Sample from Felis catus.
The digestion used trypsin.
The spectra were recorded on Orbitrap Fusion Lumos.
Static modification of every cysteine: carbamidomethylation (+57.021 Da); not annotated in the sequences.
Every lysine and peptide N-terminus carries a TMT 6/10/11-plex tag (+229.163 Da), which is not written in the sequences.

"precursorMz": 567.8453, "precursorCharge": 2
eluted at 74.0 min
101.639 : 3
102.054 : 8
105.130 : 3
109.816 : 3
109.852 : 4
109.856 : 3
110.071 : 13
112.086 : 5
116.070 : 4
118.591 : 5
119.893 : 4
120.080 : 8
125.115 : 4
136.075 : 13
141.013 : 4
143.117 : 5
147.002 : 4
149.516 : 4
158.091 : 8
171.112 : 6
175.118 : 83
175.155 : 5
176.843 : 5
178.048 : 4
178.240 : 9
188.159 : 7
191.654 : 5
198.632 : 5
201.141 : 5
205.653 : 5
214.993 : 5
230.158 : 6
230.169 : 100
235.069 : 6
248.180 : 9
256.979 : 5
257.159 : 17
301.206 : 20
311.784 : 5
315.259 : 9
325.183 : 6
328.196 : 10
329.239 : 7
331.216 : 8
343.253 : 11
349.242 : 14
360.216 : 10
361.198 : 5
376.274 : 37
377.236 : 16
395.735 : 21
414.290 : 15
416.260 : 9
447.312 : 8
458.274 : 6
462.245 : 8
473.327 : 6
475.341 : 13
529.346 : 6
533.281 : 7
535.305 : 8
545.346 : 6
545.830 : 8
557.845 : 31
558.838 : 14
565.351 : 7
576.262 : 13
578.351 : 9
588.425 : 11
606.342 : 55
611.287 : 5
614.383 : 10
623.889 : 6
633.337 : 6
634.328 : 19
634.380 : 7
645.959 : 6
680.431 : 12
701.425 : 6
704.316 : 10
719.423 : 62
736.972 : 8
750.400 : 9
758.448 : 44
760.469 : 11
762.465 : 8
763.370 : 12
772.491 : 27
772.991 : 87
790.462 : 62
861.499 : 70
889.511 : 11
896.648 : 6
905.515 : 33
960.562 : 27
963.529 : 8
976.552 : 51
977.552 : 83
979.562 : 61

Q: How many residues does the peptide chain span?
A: Residue count: 9.

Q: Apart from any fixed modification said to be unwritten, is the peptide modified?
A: No, there is none to report.

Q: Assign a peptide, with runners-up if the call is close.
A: FGTAIAAVR
Match probability: 99%

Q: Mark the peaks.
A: intact tag = 230.169, y1+ = 175.118, b7+ = 861.499, b5+ = 719.423, b6+ = 790.462, b4+ = 606.342, y8+ = 758.448, b8+ = 960.562, y2-NH3+ = 257.159, b1+ = 377.236, parent-H2O++ = 558.838, a1+ = 349.242, y3-NH3+ = 328.196, y4+ = 416.260, a4+ = 578.351, y1-NH3+ = 158.091, F immonium = 120.080, a6+ = 762.465, b3+ = 535.305, y5+ = 529.346, y7+ = 701.425, R-NH3 immonium = 112.086

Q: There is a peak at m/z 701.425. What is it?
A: Identity of m/z 701.425: y7+ - the last 7 residues (TAIAAVR), charge 1+.